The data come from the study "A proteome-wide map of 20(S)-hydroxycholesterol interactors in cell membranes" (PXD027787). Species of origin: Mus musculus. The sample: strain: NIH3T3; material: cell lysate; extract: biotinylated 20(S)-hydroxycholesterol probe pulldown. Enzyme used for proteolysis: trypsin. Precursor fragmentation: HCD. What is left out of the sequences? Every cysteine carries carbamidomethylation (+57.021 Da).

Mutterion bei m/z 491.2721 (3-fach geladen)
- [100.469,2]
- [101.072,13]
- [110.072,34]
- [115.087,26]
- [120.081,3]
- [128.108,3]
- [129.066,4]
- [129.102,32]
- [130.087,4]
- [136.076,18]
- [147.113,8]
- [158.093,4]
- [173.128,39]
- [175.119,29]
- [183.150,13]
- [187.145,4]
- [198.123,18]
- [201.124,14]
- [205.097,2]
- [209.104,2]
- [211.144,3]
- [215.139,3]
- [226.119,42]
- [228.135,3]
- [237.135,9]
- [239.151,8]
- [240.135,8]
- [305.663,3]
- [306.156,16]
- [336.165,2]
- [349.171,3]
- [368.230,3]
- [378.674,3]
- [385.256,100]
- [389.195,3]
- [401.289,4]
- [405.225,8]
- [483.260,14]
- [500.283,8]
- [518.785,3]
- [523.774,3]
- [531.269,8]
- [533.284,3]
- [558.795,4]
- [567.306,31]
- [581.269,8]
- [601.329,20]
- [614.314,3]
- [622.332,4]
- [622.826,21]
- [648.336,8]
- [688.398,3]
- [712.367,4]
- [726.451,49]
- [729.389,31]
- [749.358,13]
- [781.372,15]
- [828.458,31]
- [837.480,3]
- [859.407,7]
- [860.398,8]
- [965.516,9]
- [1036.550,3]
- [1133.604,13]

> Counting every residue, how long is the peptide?
Its length is 13 residues.

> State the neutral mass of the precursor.
A neutral mass of 1470.794 Da follows from (m/z − 1.00728) × 3.

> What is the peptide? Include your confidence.
- LPQPAHVQTDPLR: secure

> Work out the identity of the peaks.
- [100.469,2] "?"
- [101.072,13] "immonium Q"
- [110.072,34] "immonium H"
- [115.087,26] "?"
- [120.081,3] "?"
- [128.108,3] "?"
- [129.066,4] "?"
- [129.102,32] "?"
- [130.087,4] "?"
- [136.076,18] "?"
- [147.113,8] "?"
- [158.093,4] "y1-NH3"
- [173.128,39] "?"
- [175.119,29] "y1"
- [183.150,13] "a2"
- [187.145,4] "?"
- [198.123,18] "internal PQ-CO"
- [201.124,14] "?"
- [205.097,2] "?"
- [209.104,2] "internal AH"
- [211.144,3] "b2"
- [215.139,3] "?"
- [226.119,42] "internal PQ"
- [228.135,3] "internal VQ"
- [237.135,9] "internal HV"
- [239.151,8] "?"
- [240.135,8] "?"
- [305.663,3] "?"
- [306.156,16] "internal PAH"
- [336.165,2] "?"
- [349.171,3] "?"
- [368.230,3] "y3-NH3"
- [378.674,3] "?"
- [385.256,100] "y3"
- [389.195,3] "?"
- [401.289,4] "?"
- [405.225,8] "internal PAHV"
- [483.260,14] "y8^2+"
- [500.283,8] "y4"
- [518.785,3] "y9^2+"
- [523.774,3] "?"
- [531.269,8] "internal PQPAH"
- [533.284,3] "internal PAHVQ"
- [558.795,4] "y10-NH3^2+"
- [567.306,31] "y10^2+"
- [581.269,8] "?"
- [601.329,20] "y5"
- [614.314,3] "?"
- [622.332,4] "y11-H2O^2+"
- [622.826,21] "y11-NH3^2+"
- [648.336,8] "?"
- [688.398,3] "?"
- [712.367,4] "y6-NH3"
- [726.451,49] "?"
- [729.389,31] "y6"
- [749.358,13] "?"
- [781.372,15] "?"
- [828.458,31] "y7"
- [837.480,3] "?"
- [859.407,7] "?"
- [860.398,8] "?"
- [965.516,9] "y8"
- [1036.550,3] "y9"
- [1133.604,13] "y10"

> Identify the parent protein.
TLC domain-containing protein 1 (Tlcd1, Q99JT6), residues 29 to 41.